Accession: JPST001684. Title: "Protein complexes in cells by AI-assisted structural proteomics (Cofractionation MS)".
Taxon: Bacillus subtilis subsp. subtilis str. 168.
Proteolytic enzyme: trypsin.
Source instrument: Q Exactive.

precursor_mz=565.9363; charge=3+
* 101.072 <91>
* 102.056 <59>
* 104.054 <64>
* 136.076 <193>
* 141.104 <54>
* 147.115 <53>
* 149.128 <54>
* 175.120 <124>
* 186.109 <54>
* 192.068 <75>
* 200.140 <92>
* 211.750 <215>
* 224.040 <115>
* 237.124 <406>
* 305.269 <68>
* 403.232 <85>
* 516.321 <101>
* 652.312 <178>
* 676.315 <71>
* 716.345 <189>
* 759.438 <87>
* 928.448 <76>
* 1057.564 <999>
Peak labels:
| m/z | ion |
|---|---|
| 101.072 | imm(Q) |
| 102.056 | imm(E) |
| 104.054 | imm(M) |
| 136.076 | imm(Y) |
| 175.120 | y(1) |
| 237.124 | a(2) |
| 652.312 | y(11)++ |
| 716.345 | y(12)++ |
| 1057.564 | y(9) |
Assignment: TYQMDPANRMEALR
Certainty: 90%
Molecular formula: C70H114N22O23S2 | Matched intensity: 66% | Bond coverage: 4 of 13 | Protein match: Delta-aminolevulinic acid dehydratase (hemB, P30950) | Protein positions: 219-232 | Species: Bacillus subtilis | Observed mass: 1694.787 Da | Stretches of unproven order: T1-Y2, M4-D5, P6-L13